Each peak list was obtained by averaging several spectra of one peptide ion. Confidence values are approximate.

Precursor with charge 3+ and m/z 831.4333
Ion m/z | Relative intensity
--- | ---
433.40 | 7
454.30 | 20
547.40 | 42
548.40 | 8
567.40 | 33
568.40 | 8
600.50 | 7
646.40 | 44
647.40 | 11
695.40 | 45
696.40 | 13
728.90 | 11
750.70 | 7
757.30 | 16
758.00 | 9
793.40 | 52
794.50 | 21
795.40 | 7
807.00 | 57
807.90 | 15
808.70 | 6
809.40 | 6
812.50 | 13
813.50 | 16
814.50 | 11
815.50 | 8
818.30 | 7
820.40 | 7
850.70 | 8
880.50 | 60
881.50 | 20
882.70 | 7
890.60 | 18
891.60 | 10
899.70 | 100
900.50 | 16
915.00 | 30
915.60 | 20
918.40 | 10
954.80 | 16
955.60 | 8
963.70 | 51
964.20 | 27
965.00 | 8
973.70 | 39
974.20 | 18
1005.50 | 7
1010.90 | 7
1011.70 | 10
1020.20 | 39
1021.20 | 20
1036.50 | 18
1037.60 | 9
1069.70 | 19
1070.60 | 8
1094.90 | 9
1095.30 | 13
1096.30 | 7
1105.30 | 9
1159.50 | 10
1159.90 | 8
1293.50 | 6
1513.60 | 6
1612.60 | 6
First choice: GIIAVLQPIMQEYGVSFVNEER
Posterior probability: 0.99
Calculated mass: 2491.2781 Da
Share of listed intensity explained: 69%
Bonds covered: 15 of 21
Order not fixed by the main ion series: G1-I3, P8-E12
Fragment assignments: 433.40 y3, 454.30 b5, 547.40 y4, 548.40 y4 M+1, 567.40 b6, 568.40 b6 M+1, 600.50 y10²⁺, 646.40 y5, 695.40 b7, 696.40 b7 M+1, 728.90 y12²⁺ or b13²⁺, 757.30 b14²⁺, 793.40 y6, 807.00 b15²⁺, 850.70 b16²⁺, 880.50 y7, 881.50 y7 M+1, 890.60 y15-H2O²⁺, 899.70 y15²⁺, 915.00 b17-H2O²⁺, 963.70 y16²⁺, 973.70 b18²⁺, 1020.20 y17²⁺, 1036.50 y9, 1037.60 y9 M+1, 1069.70 y18²⁺, 1095.30 b20²⁺, 1105.30 y19²⁺, 1159.50 b21²⁺, 1293.50 b12, 1513.60 b14

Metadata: Sampled organism(s): Rattus norvegicus. Spectra were acquired by CID fragmentation. Fragment tolerance: 0.5 m/z.